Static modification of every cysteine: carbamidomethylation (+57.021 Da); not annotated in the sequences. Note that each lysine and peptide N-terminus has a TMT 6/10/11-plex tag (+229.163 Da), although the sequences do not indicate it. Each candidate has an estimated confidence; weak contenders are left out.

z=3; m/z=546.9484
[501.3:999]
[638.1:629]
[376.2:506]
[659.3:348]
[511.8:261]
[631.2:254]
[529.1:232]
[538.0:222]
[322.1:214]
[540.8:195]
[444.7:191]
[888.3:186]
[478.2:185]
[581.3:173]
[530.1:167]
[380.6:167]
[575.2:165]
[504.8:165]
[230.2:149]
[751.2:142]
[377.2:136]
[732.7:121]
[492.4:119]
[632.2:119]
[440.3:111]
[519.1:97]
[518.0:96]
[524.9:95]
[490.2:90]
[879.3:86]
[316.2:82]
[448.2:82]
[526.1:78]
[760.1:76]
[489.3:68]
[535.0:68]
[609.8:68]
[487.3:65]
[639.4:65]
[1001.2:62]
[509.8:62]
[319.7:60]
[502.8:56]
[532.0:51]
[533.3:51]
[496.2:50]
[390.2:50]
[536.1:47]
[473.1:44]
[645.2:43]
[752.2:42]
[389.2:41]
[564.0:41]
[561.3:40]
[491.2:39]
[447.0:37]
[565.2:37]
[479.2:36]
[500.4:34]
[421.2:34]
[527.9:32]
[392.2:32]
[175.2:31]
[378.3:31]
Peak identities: 175.2 is y1; 322.1 is y2; 421.2 is y3; 478.2 is y4; 638.1 is y5; 319.7 is y5²⁺; 751.2 is y6; 376.2 is y6²⁺; 879.3 is y7; 440.3 is y7²⁺; 504.8 is y8²⁺; 561.3 is y9²⁺; 447.0 is b2; 518.0 is b3; 631.2 is b4; 888.3 is b6; 444.7 is b6²⁺; 501.3 is b7²⁺; 581.3 is b8²⁺; 609.8 is b9²⁺; 659.3 is b10²⁺; 732.7 is b11²⁺; 492.4 is b7-H2O²⁺; 490.2 is a3; 540.8 is parent-H2O³⁺; 479.2 is y4 13C; 632.2 is b4 13C; 752.2 is y6 13C
Hits:
  GCALEQICGVFR, probability 99%
PTMs: only the fixed ones | Calculated mass: 1637.8221 Da | Error: +0.8 ppm | Explained intensity: 63% | Cleavages seen: 10 of 11 | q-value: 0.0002 | From protein: TBC1 domain family, member 16 (Tbc1d16, A2ABG4) | Location: 288-299 | Protein's organism: Mus musculus

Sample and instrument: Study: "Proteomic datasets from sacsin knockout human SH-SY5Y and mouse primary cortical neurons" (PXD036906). Sample organism: Mus musculus. The protease here was trypsin. MS/MS fragmentation: CID. Fragment masses are of low resolution, good to about 0.5 m/z.